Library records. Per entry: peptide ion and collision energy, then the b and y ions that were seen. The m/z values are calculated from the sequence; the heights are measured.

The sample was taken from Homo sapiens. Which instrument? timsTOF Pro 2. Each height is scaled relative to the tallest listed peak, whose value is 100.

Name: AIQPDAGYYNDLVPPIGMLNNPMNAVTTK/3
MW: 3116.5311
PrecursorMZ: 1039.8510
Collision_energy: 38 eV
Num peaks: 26
313.19 88 b3
349.21 62 y3
448.28 48 y4
519.31 53 y5
545.27 85 y10(2+)
596.30 17 b6
601.81 10 y11(2+)
653.33 89 b7
667.33 16 y12(2+)
695.84 71 y13(2+)
800.91 72 y15(2+)
816.39 51 b8
849.44 100 y16(2+)
861.45 99 y8
898.97 48 y17(2+)
975.49 45 y9
979.45 25 b9
1089.54 49 y10
1202.62 26 y11
1208.52 8 b11
1321.61 33 b12
1390.68 71 y13
1403.18 82 y26(2+)
1420.67 83 b13
1600.82 11 y15
1697.87 18 y16

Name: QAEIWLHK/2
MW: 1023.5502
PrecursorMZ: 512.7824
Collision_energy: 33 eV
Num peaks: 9
284.17 86 y2
329.15 55 b3
397.26 68 y3
583.34 100 y4
628.31 41 b5
696.42 32 y5
825.46 25 y6
878.45 29 b7
896.50 52 y7

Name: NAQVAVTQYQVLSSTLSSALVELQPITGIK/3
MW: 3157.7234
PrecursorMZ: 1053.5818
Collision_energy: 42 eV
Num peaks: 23
314.15 82 b3
317.22 83 y3
413.21 45 b4
418.27 45 y4
484.25 49 b5
583.32 51 b6
628.40 100 y6
684.37 40 b7
756.46 35 y7
812.43 13 b8
869.55 69 y8
975.49 5 b9
998.59 43 y9
1097.66 27 y10
1202.62 30 b11
1210.74 37 y11
1238.19 27 y23(2+)
1281.78 15 y12
1288.71 16 y24(2+)
1315.70 50 b12
1338.25 30 y25(2+)
1368.81 18 y13
1455.84 5 y14

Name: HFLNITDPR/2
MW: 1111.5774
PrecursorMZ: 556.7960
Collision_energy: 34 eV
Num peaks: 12
272.17 100 y2
285.13 26 b2
387.20 90 y3
398.22 71 b3
512.26 69 b4
601.33 47 y5
625.35 95 b5
715.37 46 y6
726.39 8 b6
828.46 56 y7
841.42 39 b7
975.53 52 y8

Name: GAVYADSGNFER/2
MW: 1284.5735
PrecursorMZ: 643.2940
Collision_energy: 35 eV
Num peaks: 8
228.13 93 b3
462.23 100 b5
565.27 42 y4
622.29 56 y5
709.33 44 y6
824.35 64 y7
895.39 56 y8
1058.45 11 y9

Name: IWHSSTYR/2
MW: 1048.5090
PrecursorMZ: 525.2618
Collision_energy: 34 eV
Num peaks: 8
338.18 29 y2
437.23 29 b3
439.23 26 y3
526.26 45 y4
611.29 14 b5
613.29 100 y5
750.35 87 y6
936.43 11 y7

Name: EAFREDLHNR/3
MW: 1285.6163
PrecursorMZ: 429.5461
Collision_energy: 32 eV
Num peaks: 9
289.16 47 y2
426.22 47 y3
470.24 57 y7(2+)
539.30 60 y4
543.78 54 y8(2+)
579.29 100 y9(2+)
654.33 64 y5
748.33 59 b6
783.37 48 y6

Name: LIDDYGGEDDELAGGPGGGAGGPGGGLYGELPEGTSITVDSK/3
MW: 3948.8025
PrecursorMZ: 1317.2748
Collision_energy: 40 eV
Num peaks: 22
349.17 82 y3
448.24 43 y4
549.29 64 y5
623.83 39 y12(2+)
662.37 36 y6
677.31 27 b6
749.40 62 y7
798.39 100 y15(2+)
863.38 56 b8
907.47 68 y9
978.41 14 b9
988.99 37 y20(2+)
1081.53 63 y23(2+)
1133.57 86 y11
1215.59 80 y27(2+)
1272.61 73 y29(2+)
1308.13 52 y30(2+)
1406.60 42 b13
1432.72 25 y14
1520.64 58 b15
1595.78 36 y15
1665.77 48 y37(2+)

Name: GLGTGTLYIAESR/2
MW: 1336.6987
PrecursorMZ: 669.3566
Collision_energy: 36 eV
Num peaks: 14
228.13 8 b3
262.15 12 y2
386.20 9 b5
391.19 25 y3
462.23 57 y4
487.25 11 b6
575.31 49 y5
738.38 100 y6
763.40 1 b8
851.46 39 y7
952.51 10 y8
1009.53 24 y9
1110.58 12 y10
1167.60 9 y11

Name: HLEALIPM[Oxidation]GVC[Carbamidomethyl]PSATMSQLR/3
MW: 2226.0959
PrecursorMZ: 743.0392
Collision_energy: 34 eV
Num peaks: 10
251.15 77 b2
380.19 61 b3
447.23 100 y8(2+)
677.40 41 b6
906.43 32 b17(2+)
988.98 69 y18(2+)
990.50 21 y9
1045.53 59 y19(2+)
1237.61 27 b11
1421.69 19 b13

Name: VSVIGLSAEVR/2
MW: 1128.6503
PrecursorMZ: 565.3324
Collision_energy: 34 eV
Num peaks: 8
403.23 24 y3
474.27 39 y4
561.30 100 y5
674.38 32 y6
731.40 43 y7
844.49 24 y8
943.56 11 y9
1030.59 6 y10